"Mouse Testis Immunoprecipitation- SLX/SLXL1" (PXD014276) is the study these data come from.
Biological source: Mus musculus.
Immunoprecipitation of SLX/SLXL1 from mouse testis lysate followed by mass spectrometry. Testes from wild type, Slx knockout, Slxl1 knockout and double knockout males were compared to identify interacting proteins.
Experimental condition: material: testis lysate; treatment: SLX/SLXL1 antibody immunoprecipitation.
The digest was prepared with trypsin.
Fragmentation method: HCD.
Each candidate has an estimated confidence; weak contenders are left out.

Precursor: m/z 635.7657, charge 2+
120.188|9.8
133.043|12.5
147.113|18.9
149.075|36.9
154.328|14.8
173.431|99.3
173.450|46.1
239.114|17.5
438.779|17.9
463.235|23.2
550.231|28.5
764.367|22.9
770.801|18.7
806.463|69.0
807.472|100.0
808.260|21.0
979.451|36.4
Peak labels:
| m/z | ion |
|---|---|
| 147.113 | y1 +K |
| 550.231 | y4 +C(cam)NE |
| 764.367 | y6 +TL |
| 979.451 | y8 +SQ |
| 133.043 | imm(C(cam)) |
Suggested sequence: MC(cam)SQTLC(cam)NEK (high, 90%)
Elemental formula: C48H83N15O19S3; Calculated mass: 1269.5152 Da; Matched intensity: 20%; Cleavages seen: 4 of 9; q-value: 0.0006; Protein match: Hyaluronidase PH-20 (Spam1, P48794); Location: 375-384; Organism: Mus musculus